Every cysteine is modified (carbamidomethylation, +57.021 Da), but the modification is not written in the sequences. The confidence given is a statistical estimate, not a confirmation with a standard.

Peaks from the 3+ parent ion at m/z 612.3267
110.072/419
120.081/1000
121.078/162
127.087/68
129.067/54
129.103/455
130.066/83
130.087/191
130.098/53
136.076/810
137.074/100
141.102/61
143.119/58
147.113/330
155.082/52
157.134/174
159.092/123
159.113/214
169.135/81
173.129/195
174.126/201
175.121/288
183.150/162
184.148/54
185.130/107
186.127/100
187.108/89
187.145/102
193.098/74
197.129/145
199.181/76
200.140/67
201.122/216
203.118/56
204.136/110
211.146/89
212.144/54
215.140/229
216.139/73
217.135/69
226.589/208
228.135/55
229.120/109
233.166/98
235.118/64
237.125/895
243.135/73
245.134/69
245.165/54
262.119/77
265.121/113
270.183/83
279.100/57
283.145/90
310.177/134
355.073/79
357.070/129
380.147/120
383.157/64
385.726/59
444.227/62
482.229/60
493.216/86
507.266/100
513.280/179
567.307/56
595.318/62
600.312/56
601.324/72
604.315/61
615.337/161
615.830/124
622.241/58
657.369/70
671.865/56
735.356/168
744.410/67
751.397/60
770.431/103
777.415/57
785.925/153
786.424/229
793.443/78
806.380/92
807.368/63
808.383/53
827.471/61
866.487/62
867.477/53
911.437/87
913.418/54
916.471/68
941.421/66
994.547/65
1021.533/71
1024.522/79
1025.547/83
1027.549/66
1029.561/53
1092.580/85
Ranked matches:
1) TYDLIHANHLFSLYK 99%
Formula: C87H127N21O23; Bond coverage: 10 of 14; Order not fixed by the main ion series: T1-Y2, N8-H9, F11-L13
Peak labels:
ion	m/z
y1	147.113
y2	310.177
y5	657.369
y6	770.431
y6²⁺	385.726
y8	1021.533
y9	1092.580
y10²⁺	615.337
y11²⁺	671.865
y13²⁺	785.925
b2	265.121
b3	380.147
y1-H2O	129.103
y1-NH3	130.087
y13-NH3²⁺	777.415
b8-NH3	911.437
a2	237.125
imm H	110.072
imm F	120.081
imm Y	136.076
y13²⁺+i	786.424

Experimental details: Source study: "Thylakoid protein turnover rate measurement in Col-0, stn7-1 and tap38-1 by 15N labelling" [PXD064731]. Organism: Arabidopsis thaliana. Recorded for this sample: strain: Col-0; genotype: wild type; treatment: 15N metabolic labelling. Protease for the digest: trypsin. These are HCD spectra acquired on Orbitrap Exploris 240.